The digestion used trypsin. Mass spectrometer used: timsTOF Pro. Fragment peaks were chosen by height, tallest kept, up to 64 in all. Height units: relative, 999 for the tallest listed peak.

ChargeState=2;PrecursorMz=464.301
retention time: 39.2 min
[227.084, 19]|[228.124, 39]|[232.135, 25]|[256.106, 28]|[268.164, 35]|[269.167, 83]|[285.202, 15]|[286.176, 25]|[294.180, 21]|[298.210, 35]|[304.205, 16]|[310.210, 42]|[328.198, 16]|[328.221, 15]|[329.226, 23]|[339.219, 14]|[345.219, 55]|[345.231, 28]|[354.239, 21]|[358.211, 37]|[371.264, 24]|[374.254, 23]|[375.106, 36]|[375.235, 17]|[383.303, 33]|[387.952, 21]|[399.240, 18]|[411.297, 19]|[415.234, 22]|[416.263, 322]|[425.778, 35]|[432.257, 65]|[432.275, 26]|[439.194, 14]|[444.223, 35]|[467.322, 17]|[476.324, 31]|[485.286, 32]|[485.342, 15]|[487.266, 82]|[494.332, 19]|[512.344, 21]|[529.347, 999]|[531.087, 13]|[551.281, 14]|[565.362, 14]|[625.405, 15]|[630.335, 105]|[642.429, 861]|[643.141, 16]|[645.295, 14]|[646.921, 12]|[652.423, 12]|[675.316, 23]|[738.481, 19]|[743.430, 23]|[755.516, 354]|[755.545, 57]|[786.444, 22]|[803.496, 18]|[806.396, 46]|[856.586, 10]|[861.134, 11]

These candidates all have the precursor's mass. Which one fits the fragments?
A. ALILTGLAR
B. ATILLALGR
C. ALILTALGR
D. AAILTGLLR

ATILLALGR, listed as B. b and y ions that find a matching peak: 4 for A, 7 for B, 5 for C and 0 for D.

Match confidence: 0.99
Peak identities: y(3)+ +LGR 345.219; y(4)+ +A 416.263; y(5)+ +L 529.347; y(6)+ +L 642.429; y(7)+ +I 755.516; b(3)+ +ATI 286.176; b(5)+ +LL 512.344; y(3)-NH3+ 328.198; y(4)-NH3+ 399.240; y(6)-NH3+ 625.405; y(7)-NH3+ 738.481; b(3)-H2O+ 268.164; b(5)-H2O+ 494.332; internal-LLA 298.210; internal-TIL 328.221; internal-ILLA 411.297